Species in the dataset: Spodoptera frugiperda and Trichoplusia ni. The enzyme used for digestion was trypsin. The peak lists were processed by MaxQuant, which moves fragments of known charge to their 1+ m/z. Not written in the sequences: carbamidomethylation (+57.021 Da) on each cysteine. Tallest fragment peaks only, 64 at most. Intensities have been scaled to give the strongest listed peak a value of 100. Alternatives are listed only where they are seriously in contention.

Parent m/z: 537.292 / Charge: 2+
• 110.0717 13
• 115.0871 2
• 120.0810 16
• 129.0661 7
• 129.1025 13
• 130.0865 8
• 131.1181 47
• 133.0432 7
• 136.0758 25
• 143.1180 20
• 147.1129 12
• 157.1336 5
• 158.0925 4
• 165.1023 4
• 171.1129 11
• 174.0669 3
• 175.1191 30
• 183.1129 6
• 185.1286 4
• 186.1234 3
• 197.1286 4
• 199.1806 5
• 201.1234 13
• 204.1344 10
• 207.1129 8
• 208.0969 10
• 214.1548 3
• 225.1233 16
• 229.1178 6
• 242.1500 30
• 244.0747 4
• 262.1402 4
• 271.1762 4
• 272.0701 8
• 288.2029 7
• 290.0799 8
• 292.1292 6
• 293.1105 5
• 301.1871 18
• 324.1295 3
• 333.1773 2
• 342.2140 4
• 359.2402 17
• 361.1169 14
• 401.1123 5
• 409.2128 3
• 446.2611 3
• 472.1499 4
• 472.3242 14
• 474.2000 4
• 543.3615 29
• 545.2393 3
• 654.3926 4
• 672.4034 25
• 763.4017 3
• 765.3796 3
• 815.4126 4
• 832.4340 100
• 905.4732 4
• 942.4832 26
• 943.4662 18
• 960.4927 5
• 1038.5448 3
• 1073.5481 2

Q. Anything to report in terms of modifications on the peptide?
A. The answer is no.

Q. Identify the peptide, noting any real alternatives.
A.
  LQCEALAIR (99%)

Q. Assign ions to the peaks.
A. 133.0432 = immonium C(cam) | 157.1336 = internal AL-CO | 158.0925 = y1-NH3 | 175.1191 = y1 | 185.1286 = internal AL | 214.1548 = a2 | 225.1233 = b2-NH3 | 242.1500 = b2 | 271.1762 = y2-NH3 | 272.0701 = internal CE-H2O | 288.2029 = y2 | 290.0799 = internal CE | 342.2140 = y3-NH3 | 359.2402 = y3 | 361.1169 = internal CEA | 472.3242 = y4 | 474.2000 = internal CEAL | 543.3615 = y5 | 654.3926 = y6-H2O | 672.4034 = y6 | 815.4126 = y7-NH3 | 832.4340 = y7 | 942.4832 = y8-H2O | 943.4662 = y8-NH3 | 960.4927 = y8